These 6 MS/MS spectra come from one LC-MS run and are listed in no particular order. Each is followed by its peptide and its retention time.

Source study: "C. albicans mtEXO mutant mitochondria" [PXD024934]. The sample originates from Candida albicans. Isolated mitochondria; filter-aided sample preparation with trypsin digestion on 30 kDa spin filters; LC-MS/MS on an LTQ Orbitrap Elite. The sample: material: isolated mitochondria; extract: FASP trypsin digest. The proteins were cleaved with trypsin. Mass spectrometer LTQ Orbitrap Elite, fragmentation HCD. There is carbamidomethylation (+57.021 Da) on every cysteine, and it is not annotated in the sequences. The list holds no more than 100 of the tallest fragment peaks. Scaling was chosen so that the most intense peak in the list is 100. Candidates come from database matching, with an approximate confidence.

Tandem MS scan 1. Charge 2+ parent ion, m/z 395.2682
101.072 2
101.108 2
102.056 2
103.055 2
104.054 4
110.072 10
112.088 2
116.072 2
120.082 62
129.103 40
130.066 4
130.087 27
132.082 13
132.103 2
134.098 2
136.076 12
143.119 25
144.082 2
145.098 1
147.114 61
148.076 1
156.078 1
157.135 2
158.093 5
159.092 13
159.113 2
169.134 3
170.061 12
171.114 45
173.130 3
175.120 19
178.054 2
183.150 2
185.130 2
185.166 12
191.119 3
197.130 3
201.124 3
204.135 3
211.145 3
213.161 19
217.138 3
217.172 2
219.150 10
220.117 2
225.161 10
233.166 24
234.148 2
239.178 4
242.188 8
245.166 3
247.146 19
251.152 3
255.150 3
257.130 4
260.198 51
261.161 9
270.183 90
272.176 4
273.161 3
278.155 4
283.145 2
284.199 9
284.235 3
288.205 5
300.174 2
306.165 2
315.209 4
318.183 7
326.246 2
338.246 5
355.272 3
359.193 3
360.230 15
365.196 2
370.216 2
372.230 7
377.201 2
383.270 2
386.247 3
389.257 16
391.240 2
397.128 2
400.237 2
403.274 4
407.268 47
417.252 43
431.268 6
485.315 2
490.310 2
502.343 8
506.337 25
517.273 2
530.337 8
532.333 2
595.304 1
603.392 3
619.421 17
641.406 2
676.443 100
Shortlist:
1. IGLVFIK (prob. 99%)
What each peak is: y1 at 147.114 | y2 at 260.198 | y3 at 407.268 | y4 at 506.337 | y5 at 619.421 | y6 at 676.443 | b2 at 171.114 | b3 at 284.199 | b4 at 383.270 | b5 at 530.337 | y1-H2O at 129.103 | y1-NH3 at 130.087 | y2-H2O at 242.188 | y3-H2O at 389.257 | a2 at 143.119 | a4 at 355.272 | a5 at 502.343 | int(LV-CO) at 185.166 | int(LV) at 213.161 | int(VF-CO) at 219.150 | int(FI-CO) at 233.166 | int(VF) at 247.146 | int(FI) at 261.161 | int(GLV) at 270.183 | int(LVF) at 360.230 | int(GLVF) at 417.252 | immonium K at 101.108 | immonium F at 120.082
Eluted at 94.9 min

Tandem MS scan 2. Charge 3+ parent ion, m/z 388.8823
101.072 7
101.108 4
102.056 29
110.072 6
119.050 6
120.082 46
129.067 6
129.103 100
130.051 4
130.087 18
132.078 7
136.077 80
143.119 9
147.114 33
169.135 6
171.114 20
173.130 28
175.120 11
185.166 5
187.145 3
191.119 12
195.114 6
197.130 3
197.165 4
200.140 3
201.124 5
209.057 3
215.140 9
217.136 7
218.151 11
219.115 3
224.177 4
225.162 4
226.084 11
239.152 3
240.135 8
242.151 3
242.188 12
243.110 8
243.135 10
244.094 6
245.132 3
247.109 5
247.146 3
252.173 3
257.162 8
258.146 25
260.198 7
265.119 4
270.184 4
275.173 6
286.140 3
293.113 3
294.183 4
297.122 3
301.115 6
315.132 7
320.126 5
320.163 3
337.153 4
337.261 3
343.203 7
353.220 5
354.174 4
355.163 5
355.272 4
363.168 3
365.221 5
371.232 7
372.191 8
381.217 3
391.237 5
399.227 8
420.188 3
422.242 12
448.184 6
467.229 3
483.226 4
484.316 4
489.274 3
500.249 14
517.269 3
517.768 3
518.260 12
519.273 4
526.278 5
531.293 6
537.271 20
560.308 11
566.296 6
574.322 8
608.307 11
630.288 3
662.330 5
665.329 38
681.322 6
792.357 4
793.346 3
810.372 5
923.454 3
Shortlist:
1. LKLEYENQK (prob. 99%)
What each peak is: y1 at 147.114 | y2 at 275.173 | y3++ at 195.114 | y4 at 518.260 | y5 at 681.322 | y6 at 810.372 | y7 at 923.454 | y8++ at 526.278 | b2 at 242.188 | b3 at 355.272 | b4 at 484.316 | y1-H2O at 129.103 | y1-NH3 at 130.087 | y2-H2O at 257.162 | y2-NH3 at 258.146 | y3-NH3 at 372.191 | y4-H2O at 500.249 | y6-H2O at 792.357 | y6-NH3 at 793.346 | y8-H2O++ at 517.269 | y8-NH3++ at 517.768 | b2-H2O at 224.177 | b2-NH3 at 225.162 | b3-H2O at 337.261 | b3-H2O++ at 169.135 | int(KLE-H2O) at 353.220 | int(KLE) at 371.232 | immonium Q at 101.072 | immonium K at 101.108 | immonium E at 102.056 | immonium Y at 136.077
Eluted at 34.9 min

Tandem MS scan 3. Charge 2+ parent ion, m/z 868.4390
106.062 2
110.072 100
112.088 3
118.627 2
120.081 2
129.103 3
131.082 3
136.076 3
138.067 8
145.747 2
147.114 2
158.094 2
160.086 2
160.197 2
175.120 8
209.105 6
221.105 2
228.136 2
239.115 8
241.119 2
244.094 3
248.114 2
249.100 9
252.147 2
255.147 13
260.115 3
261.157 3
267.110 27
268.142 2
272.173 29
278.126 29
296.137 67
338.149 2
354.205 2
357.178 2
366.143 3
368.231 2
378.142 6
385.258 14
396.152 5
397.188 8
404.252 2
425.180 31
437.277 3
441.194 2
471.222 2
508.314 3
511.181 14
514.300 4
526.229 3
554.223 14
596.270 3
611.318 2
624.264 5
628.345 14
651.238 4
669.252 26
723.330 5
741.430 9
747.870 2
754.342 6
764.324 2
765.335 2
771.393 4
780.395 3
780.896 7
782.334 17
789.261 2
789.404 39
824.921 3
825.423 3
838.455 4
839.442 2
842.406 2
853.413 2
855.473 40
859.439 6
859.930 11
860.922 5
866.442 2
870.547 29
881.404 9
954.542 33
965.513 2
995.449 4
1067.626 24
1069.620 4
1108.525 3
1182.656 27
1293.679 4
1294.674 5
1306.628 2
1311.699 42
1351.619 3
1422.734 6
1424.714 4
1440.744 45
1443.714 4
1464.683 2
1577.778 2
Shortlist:
1. SAHEEDLVNLNELPR (prob. 99%)
What each peak is: y1 at 175.120 | y2 at 272.173 | y3 at 385.258 | y4 at 514.300 | y5 at 628.345 | y6 at 741.430 | y7 at 855.473 | y8 at 954.542 | y9 at 1067.626 | y10 at 1182.656 | y11 at 1311.699 | y12 at 1440.744 | y13++ at 789.404 | y14++ at 824.921 | b3 at 296.137 | b4 at 425.180 | b5 at 554.223 | b6 at 669.252 | b7 at 782.334 | b8 at 881.404 | b9 at 995.449 | b10 at 1108.525 | b12 at 1351.619 | y1-NH3 at 158.094 | y2-NH3 at 255.147 | y3-NH3 at 368.231 | y5-NH3 at 611.318 | y7-NH3 at 838.455 | y11-H2O at 1293.679 | y11-NH3 at 1294.674 | y12-H2O at 1422.734 | y13-H2O++ at 780.395 | y13-NH3++ at 780.896 | b3-H2O at 278.126 | b6-H2O at 651.238 | b7-H2O at 764.324 | a2 at 131.082 | a3 at 268.142 | a4 at 397.188 | a5 at 526.229 | a7 at 754.342 | a8 at 853.413 | prec-H2O++ at 859.439 | prec-NH3++ at 859.930 | int(AH) at 209.105 | int(NL) at 228.136 | int(HE-CO) at 239.115 | int(NE) at 244.094 | int(HE-H2O) at 249.100 | int(HE) at 267.110 | int(AHE) at 338.149 | int(LNE) at 357.178 | int(HEE-H2O) at 378.142 | int(HEE) at 396.152 | int(NLNE) at 471.222 | int(HEED) at 511.181 | immonium H at 110.072 | immonium R-NH3 at 112.088 | y14++ isotope at 825.423
Eluted at 84.7 min

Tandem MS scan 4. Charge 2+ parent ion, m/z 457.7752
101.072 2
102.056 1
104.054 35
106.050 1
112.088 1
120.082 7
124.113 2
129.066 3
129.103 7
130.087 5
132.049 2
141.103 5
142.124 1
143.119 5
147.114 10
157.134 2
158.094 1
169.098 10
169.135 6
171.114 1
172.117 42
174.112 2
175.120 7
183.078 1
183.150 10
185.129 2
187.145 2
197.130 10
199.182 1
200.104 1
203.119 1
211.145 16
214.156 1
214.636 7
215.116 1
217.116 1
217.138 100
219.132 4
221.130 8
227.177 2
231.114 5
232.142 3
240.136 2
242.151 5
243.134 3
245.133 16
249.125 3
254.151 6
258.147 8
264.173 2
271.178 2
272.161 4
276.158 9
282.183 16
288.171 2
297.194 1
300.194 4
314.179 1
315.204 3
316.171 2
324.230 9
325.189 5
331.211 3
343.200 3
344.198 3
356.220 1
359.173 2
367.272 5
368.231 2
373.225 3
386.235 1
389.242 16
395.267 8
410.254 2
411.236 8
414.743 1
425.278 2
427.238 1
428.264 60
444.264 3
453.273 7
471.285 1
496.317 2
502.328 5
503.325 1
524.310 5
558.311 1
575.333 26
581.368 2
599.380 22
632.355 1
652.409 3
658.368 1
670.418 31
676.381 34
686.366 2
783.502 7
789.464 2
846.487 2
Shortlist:
1. MIAPLLEK (prob. 99%)
What each peak is: y1 at 147.114 | y2 at 276.158 | y3 at 389.242 | y4 at 502.328 | y5 at 599.380 | y5++ at 300.194 | y6 at 670.418 | y7 at 783.502 | b2 at 245.133 | b3 at 316.171 | y1-H2O at 129.103 | y1-NH3 at 130.087 | y2-H2O at 258.147 | y5-H2O at 581.368 | y6-H2O at 652.409 | a2 at 217.138 | int(IAP) at 282.183 | int(PLL) at 324.230 | int(LLE) at 356.220 | int(IAPL) at 395.267 | int(PLLE) at 453.273 | immonium E at 102.056 | immonium M at 104.054
Eluted at 72.5 min

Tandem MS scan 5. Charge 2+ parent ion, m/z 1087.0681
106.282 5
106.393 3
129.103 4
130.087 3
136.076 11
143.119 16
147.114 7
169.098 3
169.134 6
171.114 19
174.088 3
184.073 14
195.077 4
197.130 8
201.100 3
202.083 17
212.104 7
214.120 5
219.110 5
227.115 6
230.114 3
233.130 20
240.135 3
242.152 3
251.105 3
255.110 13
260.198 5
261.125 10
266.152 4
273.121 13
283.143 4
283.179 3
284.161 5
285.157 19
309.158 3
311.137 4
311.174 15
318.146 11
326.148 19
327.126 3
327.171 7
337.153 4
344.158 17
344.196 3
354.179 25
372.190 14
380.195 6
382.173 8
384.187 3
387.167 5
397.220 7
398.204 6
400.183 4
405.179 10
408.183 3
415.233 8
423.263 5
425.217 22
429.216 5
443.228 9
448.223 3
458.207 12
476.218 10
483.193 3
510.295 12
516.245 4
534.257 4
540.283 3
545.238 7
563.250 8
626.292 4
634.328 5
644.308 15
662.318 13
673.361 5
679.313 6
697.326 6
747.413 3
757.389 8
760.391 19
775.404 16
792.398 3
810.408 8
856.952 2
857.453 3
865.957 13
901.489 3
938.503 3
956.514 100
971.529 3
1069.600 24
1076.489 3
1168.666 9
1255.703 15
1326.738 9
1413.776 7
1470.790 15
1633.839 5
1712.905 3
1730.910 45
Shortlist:
1. AVNSAPYGSASVIPVSYSYIK (prob. 99%)
What each peak is: y1 at 147.114 | y2 at 260.198 | y3 at 423.263 | y4 at 510.295 | y5 at 673.361 | y6 at 760.391 | y8 at 956.514 | y9 at 1069.600 | y10 at 1168.666 | y11 at 1255.703 | y12 at 1326.738 | y13 at 1413.776 | y14 at 1470.790 | y16 at 1730.910 | y16++ at 865.957 | b2 at 171.114 | b3 at 285.157 | b4 at 372.190 | b5 at 443.228 | b6 at 540.283 | y1-H2O at 129.103 | y1-NH3 at 130.087 | y8-H2O at 938.503 | y16-H2O at 1712.905 | y16-H2O++ at 856.952 | y16-NH3++ at 857.453 | b4-H2O at 354.179 | b5-H2O at 425.217 | a2 at 143.119 | a4 at 344.196 | a5 at 415.233 | int(AP) at 169.098 | int(PV-CO) at 169.134 | int(NS-CO) at 174.088 | int(NS-H2O) at 184.073 | int(PV) at 197.130 | int(NS) at 202.083 | int(VN) at 214.120 | int(PY-CO) at 233.130 | int(SY) at 251.105 | int(NSA-H2O) at 255.110 | int(PY) at 261.125 | int(PVS-H2O) at 266.152 | int(NSA) at 273.121 | int(PVS) at 284.161 | int(PYG) at 318.146 | int(PYGS) at 405.179 | int(PYGSA) at 476.218 | int(PVSYS) at 534.257 | int(PYGSAS) at 563.250 | int(PVSYSY) at 697.326 | immonium Y at 136.076
Eluted at 108.5 min

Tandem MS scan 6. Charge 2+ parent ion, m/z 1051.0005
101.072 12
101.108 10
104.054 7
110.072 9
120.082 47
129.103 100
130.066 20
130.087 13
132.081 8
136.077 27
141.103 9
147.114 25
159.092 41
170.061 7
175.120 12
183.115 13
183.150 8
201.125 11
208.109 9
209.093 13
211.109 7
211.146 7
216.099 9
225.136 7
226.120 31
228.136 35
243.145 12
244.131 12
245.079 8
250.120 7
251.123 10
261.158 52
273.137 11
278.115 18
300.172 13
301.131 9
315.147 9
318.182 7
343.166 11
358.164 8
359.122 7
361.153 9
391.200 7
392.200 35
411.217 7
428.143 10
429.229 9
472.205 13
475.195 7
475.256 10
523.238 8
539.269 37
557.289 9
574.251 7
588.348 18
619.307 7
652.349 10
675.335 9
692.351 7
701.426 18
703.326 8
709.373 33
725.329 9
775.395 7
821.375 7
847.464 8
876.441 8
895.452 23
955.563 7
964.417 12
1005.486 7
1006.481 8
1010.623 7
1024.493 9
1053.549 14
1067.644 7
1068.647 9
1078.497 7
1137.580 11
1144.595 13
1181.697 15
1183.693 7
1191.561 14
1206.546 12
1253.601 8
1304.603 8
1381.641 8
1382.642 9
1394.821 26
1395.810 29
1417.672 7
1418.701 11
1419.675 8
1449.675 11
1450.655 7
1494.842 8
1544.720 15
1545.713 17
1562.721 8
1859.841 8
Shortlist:
1. KNWQYEDLEWGLFMNK (prob. 99%)
What each peak is: y1 at 147.114 | y2 at 261.158 | y3 at 392.200 | y4 at 539.269 | y5 at 652.349 | y6 at 709.373 | y7 at 895.452 | y8 at 1024.493 | y9 at 1137.580 | y11 at 1381.641 | y12 at 1544.720 | b2 at 243.145 | b3 at 429.229 | b4 at 557.289 | b7 at 964.417 | b9 at 1206.546 | b11++ at 725.329 | b12 at 1562.721 | y1-H2O at 129.103 | y1-NH3 at 130.087 | y2-NH3 at 244.131 | y6-NH3 at 692.351 | y8-H2O at 1006.481 | b2-H2O at 225.136 | b2-NH3 at 226.120 | b3-H2O at 411.217 | b5-NH3 at 703.326 | b12-NH3 at 1545.713 | a1 at 101.108 | int(ED) at 245.079 | int(NW-CO) at 273.137 | int(NW) at 301.131 | int(WQ) at 315.147 | int(GLF) at 318.182 | int(EDL) at 358.164 | immonium Q at 101.072 | immonium M at 104.054 | immonium F at 120.082 | immonium Y at 136.077 | immonium W at 159.092 | y11 isotope at 1382.642
Probably co-isolated: INYNTVGGVNGPLVILDNVK/2 at m/z 1050.08, with b2 at 228.136 | b3 at 391.200 | y4 at 475.256 | y6 at 701.426 | y9 at 1010.623 | y10 at 1067.644 | y11 at 1181.697
Eluted at 135.1 min